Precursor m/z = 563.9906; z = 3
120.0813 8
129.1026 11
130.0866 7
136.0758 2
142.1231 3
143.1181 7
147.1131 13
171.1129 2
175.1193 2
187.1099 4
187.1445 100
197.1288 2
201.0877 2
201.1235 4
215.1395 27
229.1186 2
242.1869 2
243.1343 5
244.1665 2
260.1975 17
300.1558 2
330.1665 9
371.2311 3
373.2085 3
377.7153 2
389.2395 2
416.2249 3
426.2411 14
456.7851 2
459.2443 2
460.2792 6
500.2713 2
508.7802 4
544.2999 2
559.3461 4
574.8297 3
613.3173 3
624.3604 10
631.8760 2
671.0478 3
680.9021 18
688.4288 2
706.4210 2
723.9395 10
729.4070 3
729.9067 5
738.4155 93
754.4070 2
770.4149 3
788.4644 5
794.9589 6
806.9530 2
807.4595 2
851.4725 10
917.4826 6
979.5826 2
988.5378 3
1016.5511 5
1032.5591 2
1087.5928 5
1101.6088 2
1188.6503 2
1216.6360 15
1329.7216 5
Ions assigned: y1 147.1131; y2 260.1975; y3 389.2395; y4 460.2792; y5 559.3461; y6 706.4210; y7 807.4595; y10++ 574.8297; y11++ 624.3604; y12++ 680.9021; y13++ 738.4155; y14++ 794.9589; b2 215.1395; b3 330.1665; y1-H2O 129.1026; y1-NH3 130.0866; y2-H2O 242.1869; y3-H2O 371.2311; y13-H2O++ 729.4070; y13-NH3++ 729.9067; b2-H2O 197.1288; a2 187.1445; VA-CO internal 143.1181; VA internal 171.1129; AE internal 201.0877; LD-CO internal 201.1235; LD internal 229.1186; EL internal 243.1343; VAE internal 300.1558; imm. F 120.0813
Top hit: TLDIVRANTFVAELK, very high
Mods: none | Calculated mass: 1688.9461 Da | Error: +2.3 ppm | Matched intensity: 74% | Cleavages seen: 12 of 14 | Species: Mus musculus | Measured neutral mass: 1688.950 Da | Peptide ends: one end was not made by the enzyme

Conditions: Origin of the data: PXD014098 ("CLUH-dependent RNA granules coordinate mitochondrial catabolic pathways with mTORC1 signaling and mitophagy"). Material from Mus musculus was analysed. The sample: material: primary hepatocytes; genotype: liver-specific Cluh knockout. Protease used: trypsin. The instrument was Q Exactive, and the fragmentation method was HCD.